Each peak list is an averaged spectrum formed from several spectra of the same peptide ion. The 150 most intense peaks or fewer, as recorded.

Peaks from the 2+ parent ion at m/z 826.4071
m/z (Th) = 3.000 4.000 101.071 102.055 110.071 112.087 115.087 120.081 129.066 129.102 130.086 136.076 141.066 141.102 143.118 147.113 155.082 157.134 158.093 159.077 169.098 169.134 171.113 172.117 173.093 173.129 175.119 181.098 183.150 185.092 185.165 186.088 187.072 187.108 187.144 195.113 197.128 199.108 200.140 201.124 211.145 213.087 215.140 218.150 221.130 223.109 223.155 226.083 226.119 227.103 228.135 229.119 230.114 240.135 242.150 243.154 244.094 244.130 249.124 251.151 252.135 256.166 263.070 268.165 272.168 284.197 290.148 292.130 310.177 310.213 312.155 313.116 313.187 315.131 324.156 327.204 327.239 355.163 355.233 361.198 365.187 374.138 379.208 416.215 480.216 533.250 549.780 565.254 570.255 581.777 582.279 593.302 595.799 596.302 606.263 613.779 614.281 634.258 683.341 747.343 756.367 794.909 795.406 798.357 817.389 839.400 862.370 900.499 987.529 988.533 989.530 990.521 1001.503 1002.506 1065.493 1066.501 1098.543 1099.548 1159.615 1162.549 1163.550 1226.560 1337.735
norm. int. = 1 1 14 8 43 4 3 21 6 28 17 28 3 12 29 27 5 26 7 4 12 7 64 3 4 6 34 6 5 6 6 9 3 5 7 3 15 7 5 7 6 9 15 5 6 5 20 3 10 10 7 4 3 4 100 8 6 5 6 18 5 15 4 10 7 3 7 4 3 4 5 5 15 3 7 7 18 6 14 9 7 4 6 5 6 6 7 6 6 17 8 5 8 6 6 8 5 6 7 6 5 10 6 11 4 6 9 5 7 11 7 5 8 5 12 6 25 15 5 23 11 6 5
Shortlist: {"AVAIAPPEM(ox)YIDM(ox)AK": "confident, 99%"}
Chemical formula: C73H118N16O23S2 | Calculated monoisotopic mass: 1650.7997 Da | Share of listed intensity explained: 44% | Cleavages seen: 11 of 14 | Protein: Triosephosphate isomerase (tpiA, P0A858) | Taxon: Escherichia coli | Order not shown by the fragments: A1-V2, P7-M9
Identified fragments: 242.15 [b3], 171.11 [b2], 143.12 [a2], 129.10 [y1-H2O], 136.08 [immonium Y], 147.11 [y1], 1162.55 [y10-CH4SO], 327.24 [a4], 130.09 [y1-NH3], 581.78 [y10-CH4SO^2], 256.17 [int AIA], 355.23 [b4], 1065.49 [y9-CH4SO], 1163.55 [y10-CH4SO 13C], 613.78 [y10^2], 102.06 [immonium E], 582.28 [y10-CH4SO^2 13C], 243.15 [b3 13C], 201.12 [y2-NH3], 324.16 [int PPE], 365.19 [y3], 839.40 [y7-CH4SO], 1226.56 [y10], 533.25 [y9-CH4SO^2], 565.25 [y9^2], 1066.50 [y9-CH4SO 13C], 634.26 [int PPEM(ox)Y], 480.22 [y4], 747.34 [int PPEM(ox)YI], 756.37 [y6], 218.15 [y2], 593.30 [y5], 614.28 [y10^2 13C], 200.14 [y2-H2O], 416.22 [y4-CH4SO], 817.39 [precursor-H2O^2], 374.14 [int PEM(ox)], 172.12 [b2 13C], 284.20 [int VAI]

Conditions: The sample analysed here came from Escherichia coli. Ion dissociation was performed by HCD.